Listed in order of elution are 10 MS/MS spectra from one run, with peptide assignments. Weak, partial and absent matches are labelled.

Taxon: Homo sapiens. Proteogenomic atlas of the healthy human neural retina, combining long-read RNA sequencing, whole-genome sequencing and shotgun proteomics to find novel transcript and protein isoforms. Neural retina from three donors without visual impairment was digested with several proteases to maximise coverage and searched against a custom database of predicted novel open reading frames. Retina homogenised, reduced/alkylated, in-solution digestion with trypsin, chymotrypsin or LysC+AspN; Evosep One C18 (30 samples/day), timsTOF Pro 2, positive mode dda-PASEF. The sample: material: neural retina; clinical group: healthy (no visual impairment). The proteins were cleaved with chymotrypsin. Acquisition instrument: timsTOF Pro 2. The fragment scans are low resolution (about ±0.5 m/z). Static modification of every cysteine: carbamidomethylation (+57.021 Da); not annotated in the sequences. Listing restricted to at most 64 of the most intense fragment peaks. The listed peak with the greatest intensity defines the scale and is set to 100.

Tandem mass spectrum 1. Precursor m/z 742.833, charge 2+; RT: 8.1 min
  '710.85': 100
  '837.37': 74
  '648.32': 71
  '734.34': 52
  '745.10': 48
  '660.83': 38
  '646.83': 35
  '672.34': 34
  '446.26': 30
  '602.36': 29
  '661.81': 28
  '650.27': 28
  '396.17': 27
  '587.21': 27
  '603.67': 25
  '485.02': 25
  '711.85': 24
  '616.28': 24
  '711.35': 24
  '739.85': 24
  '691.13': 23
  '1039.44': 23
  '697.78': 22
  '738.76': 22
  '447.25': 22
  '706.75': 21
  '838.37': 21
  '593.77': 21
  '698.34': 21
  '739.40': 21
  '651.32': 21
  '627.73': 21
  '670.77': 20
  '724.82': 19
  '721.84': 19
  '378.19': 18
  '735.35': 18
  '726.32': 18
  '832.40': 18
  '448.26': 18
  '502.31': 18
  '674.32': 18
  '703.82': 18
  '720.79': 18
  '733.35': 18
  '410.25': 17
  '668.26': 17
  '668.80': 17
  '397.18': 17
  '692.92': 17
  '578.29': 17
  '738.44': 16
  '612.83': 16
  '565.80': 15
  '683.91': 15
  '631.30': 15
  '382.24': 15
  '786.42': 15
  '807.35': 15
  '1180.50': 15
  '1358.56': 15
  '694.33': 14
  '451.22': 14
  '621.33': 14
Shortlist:
1. KTTDMAPSKETEM(ox) - 45%
Matched peaks: {"y3-H2O": 378.19, "y3": 396.17, "b4": 446.26, "b6-NH3": 631.30, "b6": 648.32, "b8": 832.40, "y7": 837.37, "y7 isotope": 838.37, "y9": 1039.44}

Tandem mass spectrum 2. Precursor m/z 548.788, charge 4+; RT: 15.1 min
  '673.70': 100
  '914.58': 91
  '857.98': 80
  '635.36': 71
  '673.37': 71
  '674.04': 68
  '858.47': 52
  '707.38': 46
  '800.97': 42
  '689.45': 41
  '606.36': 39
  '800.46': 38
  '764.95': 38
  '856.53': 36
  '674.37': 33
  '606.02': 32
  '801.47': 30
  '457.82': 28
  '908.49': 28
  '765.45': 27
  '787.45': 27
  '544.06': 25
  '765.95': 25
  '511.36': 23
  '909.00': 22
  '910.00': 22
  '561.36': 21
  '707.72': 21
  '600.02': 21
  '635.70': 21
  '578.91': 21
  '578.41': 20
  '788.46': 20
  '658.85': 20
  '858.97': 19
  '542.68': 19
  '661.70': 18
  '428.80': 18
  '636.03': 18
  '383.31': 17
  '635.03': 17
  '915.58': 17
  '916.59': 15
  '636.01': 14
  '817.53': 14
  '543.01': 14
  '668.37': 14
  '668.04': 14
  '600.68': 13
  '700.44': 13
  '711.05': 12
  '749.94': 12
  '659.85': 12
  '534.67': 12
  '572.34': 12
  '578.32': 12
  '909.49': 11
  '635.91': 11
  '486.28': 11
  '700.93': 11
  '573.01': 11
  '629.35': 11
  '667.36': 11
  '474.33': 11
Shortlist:
1. ATDSTDAEEDKIPKKSSVRL via the M+2 peak - 99%
Calculated monoisotopic mass: 2189.1176 Da
Matched intensity: 36%
Cleavages seen: 14 of 19
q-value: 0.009
Matched peaks: {"y4": 474.33, "y5": 561.36, "y10²⁺": 578.41, "y16³⁺": 606.36, "y11²⁺": 636.03, "y18³⁺": 673.70, "y6": 689.45, "y12²⁺": 700.44, "y19³⁺": 707.38, "y13²⁺": 764.95, "y14²⁺": 800.46, "y7": 817.53, "y15²⁺": 857.98, "y16²⁺": 908.49, "y8": 914.58, "y8 isotope": 915.58}

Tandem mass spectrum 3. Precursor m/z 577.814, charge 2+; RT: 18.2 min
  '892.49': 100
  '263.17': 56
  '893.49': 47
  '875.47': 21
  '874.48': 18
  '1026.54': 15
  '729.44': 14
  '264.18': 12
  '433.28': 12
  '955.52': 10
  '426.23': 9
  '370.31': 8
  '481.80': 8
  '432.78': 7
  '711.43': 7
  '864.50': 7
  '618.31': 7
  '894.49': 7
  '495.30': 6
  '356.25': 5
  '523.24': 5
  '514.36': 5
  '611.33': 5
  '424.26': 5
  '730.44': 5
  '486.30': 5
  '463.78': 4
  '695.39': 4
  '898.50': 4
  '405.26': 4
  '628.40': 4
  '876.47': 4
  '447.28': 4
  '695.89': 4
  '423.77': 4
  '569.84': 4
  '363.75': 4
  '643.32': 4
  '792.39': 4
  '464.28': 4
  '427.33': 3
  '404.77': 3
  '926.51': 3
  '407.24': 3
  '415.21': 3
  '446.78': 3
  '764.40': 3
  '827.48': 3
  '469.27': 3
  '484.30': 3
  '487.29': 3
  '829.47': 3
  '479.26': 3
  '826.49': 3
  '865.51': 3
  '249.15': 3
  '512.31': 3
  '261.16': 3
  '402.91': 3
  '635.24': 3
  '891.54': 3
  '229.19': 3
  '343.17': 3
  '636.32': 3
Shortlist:
1. KKLGSNTYPF - 99%
Calculated monoisotopic mass: 1153.6132 Da
Matched intensity: 63%
Cleavages seen: 8 of 9
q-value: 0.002
Matched peaks: {"a2": 229.19, "y2": 263.17, "b3": 370.31, "y3": 426.23, "b4": 427.33, "b5": 514.36, "b6-NH3": 611.33, "b6": 628.40, "b7-H2O": 711.43, "b7": 729.44, "b7 isotope": 730.44, "a8": 864.50, "b8-H2O": 874.48, "b8-NH3": 875.47, "b8-NH3 isotope": 876.47, "b8": 892.49, "b8 isotope": 893.49, "y8": 898.50, "y9": 1026.54}

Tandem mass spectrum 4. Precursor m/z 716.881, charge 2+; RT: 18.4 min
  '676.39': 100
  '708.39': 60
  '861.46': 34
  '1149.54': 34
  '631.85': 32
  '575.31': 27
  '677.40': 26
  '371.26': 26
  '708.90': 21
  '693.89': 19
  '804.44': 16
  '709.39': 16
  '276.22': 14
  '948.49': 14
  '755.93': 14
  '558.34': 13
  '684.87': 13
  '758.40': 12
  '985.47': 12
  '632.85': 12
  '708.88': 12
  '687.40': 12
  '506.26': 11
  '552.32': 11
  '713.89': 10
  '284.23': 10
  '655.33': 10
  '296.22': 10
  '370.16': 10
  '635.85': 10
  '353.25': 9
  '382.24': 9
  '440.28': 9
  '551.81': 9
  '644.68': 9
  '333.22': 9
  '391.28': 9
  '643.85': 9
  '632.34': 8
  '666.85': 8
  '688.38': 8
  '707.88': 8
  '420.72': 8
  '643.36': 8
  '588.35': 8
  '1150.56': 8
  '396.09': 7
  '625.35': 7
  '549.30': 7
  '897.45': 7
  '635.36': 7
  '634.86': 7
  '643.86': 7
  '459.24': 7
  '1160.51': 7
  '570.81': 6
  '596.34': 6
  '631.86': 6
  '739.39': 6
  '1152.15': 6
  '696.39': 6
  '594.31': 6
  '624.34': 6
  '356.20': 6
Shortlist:
1. GLLSNSGQPERKF - 99%
Calculated monoisotopic mass: 1431.7470 Da
Matched intensity: 42%
Cleavages seen: 7 of 12
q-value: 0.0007
Matched peaks: {"y2-H2O": 276.22, "b3": 284.23, "b4-H2O": 353.25, "b4": 371.26, "y10²⁺": 575.31, "y11²⁺": 631.85, "y5": 676.39, "y5 isotope": 677.40, "precursor-H2O²⁺": 707.88, "b8-H2O": 739.39, "y6": 804.44, "y7": 861.46, "y8": 948.49, "y10": 1149.54, "y10 isotope": 1150.56}

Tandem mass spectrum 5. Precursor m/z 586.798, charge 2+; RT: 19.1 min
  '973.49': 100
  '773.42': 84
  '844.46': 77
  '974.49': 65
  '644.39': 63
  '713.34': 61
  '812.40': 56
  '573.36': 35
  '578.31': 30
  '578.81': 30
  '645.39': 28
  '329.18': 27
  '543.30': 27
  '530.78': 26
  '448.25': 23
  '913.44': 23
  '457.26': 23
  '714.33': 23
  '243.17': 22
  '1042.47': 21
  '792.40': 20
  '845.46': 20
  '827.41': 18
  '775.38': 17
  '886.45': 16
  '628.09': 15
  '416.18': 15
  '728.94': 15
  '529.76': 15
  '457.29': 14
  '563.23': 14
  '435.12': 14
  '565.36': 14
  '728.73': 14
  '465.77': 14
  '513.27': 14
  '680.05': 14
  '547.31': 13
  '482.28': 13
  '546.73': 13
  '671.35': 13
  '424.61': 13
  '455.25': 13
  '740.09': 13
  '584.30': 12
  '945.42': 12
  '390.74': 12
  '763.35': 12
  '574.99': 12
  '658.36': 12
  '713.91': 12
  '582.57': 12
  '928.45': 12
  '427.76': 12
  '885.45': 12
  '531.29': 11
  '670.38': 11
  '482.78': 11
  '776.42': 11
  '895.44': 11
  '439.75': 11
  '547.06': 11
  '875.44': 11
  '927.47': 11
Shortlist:
1. AQEAEALRRE - 55%
2. AQEAEAARVDL - 35%
More than one peptide fits the precursor and some of the fragments.
Matched peaks under the best match: {"b3": 329.18, "y4": 573.36, "y5": 644.39, "y5 isotope": 645.39, "b7": 713.34, "y6": 773.42, "y7-NH3": 827.41, "y7": 844.46, "y7 isotope": 845.46, "y8": 973.49, "y8 isotope": 974.49}

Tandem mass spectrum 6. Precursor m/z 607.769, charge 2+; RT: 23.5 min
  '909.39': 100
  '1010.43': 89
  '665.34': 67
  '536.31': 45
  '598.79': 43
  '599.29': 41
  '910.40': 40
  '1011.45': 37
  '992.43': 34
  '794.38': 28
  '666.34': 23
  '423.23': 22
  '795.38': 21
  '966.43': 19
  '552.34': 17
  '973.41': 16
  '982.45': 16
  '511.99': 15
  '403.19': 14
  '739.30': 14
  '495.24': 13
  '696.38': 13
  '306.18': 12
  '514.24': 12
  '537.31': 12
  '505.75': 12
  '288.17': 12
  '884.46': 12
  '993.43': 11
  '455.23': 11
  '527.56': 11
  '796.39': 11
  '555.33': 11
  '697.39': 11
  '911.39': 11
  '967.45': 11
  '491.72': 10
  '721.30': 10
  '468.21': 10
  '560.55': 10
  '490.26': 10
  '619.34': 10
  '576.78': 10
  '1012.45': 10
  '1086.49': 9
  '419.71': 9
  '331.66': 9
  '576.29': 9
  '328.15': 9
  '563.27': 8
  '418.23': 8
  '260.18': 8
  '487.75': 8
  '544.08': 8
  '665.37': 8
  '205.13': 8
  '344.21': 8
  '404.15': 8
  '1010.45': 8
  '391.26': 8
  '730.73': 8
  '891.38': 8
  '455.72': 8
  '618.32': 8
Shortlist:
1. AVHDLEEDTW - 99%
Calculated monoisotopic mass: 1213.5251 Da
Matched intensity: 50%
Cleavages seen: 6 of 9
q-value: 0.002
Matched peaks: {"y1": 205.13, "y2-H2O": 288.17, "y2": 306.18, "y3-H2O": 403.19, "b4": 423.23, "b5": 536.31, "b5 isotope": 537.31, "precursor-H2O²⁺": 598.79, "b6": 665.34, "b7": 794.38, "b8-H2O": 891.38, "b8": 909.39, "b8 isotope": 910.40, "a9": 982.45, "b9-H2O": 992.43, "b9-H2O isotope": 993.43, "b9": 1010.43}

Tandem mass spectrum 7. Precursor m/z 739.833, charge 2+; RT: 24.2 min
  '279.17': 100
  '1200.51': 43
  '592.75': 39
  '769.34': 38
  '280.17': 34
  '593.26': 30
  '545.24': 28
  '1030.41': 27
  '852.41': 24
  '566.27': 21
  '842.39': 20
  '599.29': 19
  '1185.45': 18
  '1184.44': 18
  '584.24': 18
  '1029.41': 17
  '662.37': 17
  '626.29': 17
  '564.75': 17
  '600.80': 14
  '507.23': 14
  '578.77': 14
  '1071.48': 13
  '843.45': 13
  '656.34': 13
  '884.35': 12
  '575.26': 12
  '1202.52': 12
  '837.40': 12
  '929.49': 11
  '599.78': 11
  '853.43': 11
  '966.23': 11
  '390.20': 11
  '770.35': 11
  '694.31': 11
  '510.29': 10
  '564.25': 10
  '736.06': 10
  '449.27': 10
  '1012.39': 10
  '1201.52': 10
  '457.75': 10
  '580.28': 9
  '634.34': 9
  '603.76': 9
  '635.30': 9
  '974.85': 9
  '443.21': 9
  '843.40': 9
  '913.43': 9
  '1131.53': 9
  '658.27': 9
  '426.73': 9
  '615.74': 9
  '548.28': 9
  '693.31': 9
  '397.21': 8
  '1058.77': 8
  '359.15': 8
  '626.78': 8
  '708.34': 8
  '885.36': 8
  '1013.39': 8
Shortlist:
1. SSSSPPIDAASAEPY - 90%
Calculated monoisotopic mass: 1477.6573 Da
Matched intensity: 27%
Cleavages seen: 6 of 14
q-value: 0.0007
Matched peaks: {"y2": 279.17, "y3-H2O": 390.20, "y5-H2O": 548.28, "y5": 566.27, "b7": 656.34, "y7": 708.34, "b9": 842.39, "b9 isotope": 843.40, "b10": 913.43, "b12": 1071.48, "b13": 1200.51, "b13 isotope": 1201.52}

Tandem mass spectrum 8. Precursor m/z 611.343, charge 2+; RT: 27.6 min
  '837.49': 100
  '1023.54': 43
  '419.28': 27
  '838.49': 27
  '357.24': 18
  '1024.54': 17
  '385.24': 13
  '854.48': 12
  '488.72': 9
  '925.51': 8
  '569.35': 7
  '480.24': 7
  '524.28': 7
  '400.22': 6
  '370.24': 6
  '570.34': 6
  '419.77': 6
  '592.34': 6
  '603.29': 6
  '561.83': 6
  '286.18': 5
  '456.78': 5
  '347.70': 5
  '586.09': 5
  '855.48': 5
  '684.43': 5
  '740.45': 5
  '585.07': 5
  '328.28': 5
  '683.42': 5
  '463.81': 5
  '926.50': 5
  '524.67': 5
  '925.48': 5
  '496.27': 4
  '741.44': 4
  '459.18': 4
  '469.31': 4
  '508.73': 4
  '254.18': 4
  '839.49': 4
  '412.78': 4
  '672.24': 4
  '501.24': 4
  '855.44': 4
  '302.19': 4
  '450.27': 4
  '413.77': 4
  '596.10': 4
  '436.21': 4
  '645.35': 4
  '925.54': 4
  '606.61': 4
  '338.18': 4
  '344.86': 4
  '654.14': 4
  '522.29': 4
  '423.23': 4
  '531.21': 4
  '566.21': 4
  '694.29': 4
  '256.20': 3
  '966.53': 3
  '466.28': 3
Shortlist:
1. VVGEPGITVTHL - 99%
Calculated monoisotopic mass: 1220.6765 Da
Matched intensity: 55%
Cleavages seen: 8 of 11
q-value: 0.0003
Matched peaks: {"b3": 256.20, "a4": 357.24, "y3": 370.24, "b4": 385.24, "y8²⁺": 419.28, "y4": 469.31, "y5": 570.34, "y6": 683.42, "y7": 740.45, "y8": 837.49, "y8 isotope": 838.49, "a10": 925.51, "y9": 966.53, "y10": 1023.54, "y10 isotope": 1024.54}

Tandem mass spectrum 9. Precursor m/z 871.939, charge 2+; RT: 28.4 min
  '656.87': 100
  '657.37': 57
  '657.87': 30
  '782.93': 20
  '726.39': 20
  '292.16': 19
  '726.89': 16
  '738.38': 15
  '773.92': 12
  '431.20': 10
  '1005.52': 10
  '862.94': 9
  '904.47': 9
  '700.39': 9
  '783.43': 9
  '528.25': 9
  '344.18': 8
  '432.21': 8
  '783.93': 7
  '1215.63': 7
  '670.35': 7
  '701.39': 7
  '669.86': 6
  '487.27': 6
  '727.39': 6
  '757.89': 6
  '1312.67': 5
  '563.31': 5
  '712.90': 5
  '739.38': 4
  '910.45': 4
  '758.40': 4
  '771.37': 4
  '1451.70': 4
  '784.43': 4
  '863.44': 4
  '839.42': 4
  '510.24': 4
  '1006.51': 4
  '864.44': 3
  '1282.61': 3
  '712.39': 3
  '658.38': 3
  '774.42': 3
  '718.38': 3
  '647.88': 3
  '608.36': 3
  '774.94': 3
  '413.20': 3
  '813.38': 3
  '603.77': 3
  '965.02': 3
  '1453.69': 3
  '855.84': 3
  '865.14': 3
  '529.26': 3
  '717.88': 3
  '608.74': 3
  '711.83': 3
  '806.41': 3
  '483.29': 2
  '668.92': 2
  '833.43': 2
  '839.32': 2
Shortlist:
1. DIDSPPITARNTGIIC - 99%
Calculated monoisotopic mass: 1741.8669 Da
Matched intensity: 56%
Cleavages seen: 10 of 15
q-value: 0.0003
Matched peaks: {"y2": 292.16, "b3": 344.18, "b4-H2O": 413.20, "b4": 431.20, "b5-H2O": 510.24, "b5": 528.25, "b5 isotope": 529.26, "y5": 563.31, "y12²⁺": 656.87, "y13²⁺": 700.39, "b14²⁺": 726.39, "b7": 738.38, "b7 isotope": 739.38, "y14²⁺": 757.89, "b15-H2O²⁺": 773.92, "b15²⁺": 782.93, "y7": 833.43, "b8": 839.42, "precursor-H2O²⁺": 862.94, "y8": 904.47, "b9": 910.45, "y9": 1005.52, "y9 isotope": 1006.51, "y11": 1215.63, "y12": 1312.67, "b14": 1451.70}

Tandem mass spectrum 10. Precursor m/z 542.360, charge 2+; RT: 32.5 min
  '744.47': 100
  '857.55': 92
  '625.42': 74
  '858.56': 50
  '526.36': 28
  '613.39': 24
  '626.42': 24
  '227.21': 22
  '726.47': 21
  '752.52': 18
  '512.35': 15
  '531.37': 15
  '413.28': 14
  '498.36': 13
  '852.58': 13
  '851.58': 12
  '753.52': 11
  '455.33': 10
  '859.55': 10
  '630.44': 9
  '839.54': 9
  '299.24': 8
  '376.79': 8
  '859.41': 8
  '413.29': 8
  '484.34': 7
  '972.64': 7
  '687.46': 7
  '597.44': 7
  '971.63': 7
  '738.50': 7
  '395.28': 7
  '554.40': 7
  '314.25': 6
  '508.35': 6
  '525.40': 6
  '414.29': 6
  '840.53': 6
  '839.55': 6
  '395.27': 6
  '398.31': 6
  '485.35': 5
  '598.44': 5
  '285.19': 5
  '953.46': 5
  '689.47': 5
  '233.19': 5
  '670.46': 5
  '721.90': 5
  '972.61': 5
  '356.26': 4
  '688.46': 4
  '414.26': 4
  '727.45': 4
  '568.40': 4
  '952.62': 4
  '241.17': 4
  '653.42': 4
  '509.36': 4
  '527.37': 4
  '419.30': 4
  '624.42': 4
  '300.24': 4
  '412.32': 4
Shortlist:
1. IILGGVKAVTL - 90%
2. LLWLLLVTL - 5%
More than one peptide fits the precursor and some of the fragments.
Calculated monoisotopic mass: 1082.7063 Da
Matched intensity: 51%
Cleavages seen: 7 of 10
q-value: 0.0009
Matched peaks under the best match: {"b2": 227.21, "y2": 233.19, "y3-H2O": 314.25, "b8²⁺": 376.79, "a6": 525.40, "y5": 531.37, "y6-NH3": 613.39, "y6": 630.44, "y7-NH3": 670.46, "y7": 687.46, "y8-H2O": 726.47, "y8": 744.47, "b8": 752.52, "b8 isotope": 753.52, "y9-H2O": 839.54, "b9": 851.58, "y9": 857.55, "y9 isotope": 858.56}